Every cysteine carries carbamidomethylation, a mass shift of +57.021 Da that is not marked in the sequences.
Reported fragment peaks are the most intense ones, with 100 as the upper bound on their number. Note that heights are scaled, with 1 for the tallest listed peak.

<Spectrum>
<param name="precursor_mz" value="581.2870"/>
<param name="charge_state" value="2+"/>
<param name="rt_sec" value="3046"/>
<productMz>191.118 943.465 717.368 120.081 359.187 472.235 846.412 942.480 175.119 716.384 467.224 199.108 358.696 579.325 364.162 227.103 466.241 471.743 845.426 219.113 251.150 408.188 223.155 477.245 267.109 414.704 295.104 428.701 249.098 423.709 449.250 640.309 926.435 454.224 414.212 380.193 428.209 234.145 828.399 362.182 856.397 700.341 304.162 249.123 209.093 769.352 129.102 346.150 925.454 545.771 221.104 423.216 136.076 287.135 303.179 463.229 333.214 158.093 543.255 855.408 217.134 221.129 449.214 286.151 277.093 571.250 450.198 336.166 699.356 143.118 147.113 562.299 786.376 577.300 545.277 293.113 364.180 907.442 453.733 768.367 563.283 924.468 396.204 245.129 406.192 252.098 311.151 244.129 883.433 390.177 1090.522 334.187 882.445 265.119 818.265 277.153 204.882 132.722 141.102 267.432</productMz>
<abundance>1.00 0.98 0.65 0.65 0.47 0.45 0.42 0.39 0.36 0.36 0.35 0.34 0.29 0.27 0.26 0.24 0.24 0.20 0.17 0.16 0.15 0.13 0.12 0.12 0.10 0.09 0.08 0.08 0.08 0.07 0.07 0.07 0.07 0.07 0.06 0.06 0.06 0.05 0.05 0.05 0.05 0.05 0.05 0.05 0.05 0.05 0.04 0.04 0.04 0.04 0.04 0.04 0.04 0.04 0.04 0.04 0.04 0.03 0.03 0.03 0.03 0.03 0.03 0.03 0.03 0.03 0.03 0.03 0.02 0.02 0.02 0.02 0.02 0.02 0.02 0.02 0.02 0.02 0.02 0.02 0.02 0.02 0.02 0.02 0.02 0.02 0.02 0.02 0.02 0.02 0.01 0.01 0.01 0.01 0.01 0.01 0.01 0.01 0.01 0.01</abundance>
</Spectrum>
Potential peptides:
- AFPEHLYQ[Deamidated]R [secure]
Elemental formula: C54H76N14O15 | Monoisotopic mass: 1160.5615 Da | Bond coverage: 7 of 8 | From protein: Dihydropyrimidinase-related protein 1 (CRMP1, Q14194) | Protein positions: 473-481 | Observed mass: 1160.559 Da
Labelled peaks: 175.12 [y1], 304.16 [y2], 467.22 [y3], 717.37 [y5], 359.19 [y5^2+], 846.41 [y6], 423.71 [y6^2+], 943.47 [y7], 472.24 [y7^2+], 545.77 [y8^2+], 219.11 [b2], 158.09 [y1-17], 286.15 [y2-18], 287.14 [y2-17], 449.21 [y3-18], 450.20 [y3-17], 562.30 [y4-18], 563.28 [y4-17], 700.34 [y5-17], 828.40 [y6-18], 414.70 [y6-18^2+], 925.45 [y7-18], 926.44 [y7-17], 463.23 [y7-18^2+], 191.12 [a2], 199.11 [internal PE-28], 209.09 [internal PE-18], 217.13 [internal FP-28], 223.16 [internal HL-28], 227.10 [internal PE], 245.13 [internal FP], 249.10 [internal EH-18], 251.15 [internal HL], 265.12 [internal YQ[Deamidated]-28], 267.11 [internal EH], 277.15 [internal LY], 293.11 [internal YQ[Deamidated]], 346.15 [internal PEH-18], 362.18 [internal EHL-18], 364.16 [internal PEH], 380.19 [internal EHL], 414.21 [internal HLY], 477.25 [internal PEHL], 543.26 [internal EHLY], 640.31 [internal PEHLY], 769.35 [internal PEHLYQ[Deamidated]], 120.08 [F immonium], 136.08 [Y immonium]

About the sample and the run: The origin of the sample is Homo sapiens. Recorded for this sample: clinical group: histologically normal; time: fetal; material: brain; extract: basic reversed-phase peptide fractionation; method: basic reversed-phase fractionation, LTQ Orbitrap Elite; fraction: 08. The digestion used trypsin. The fragmentation method was HCD.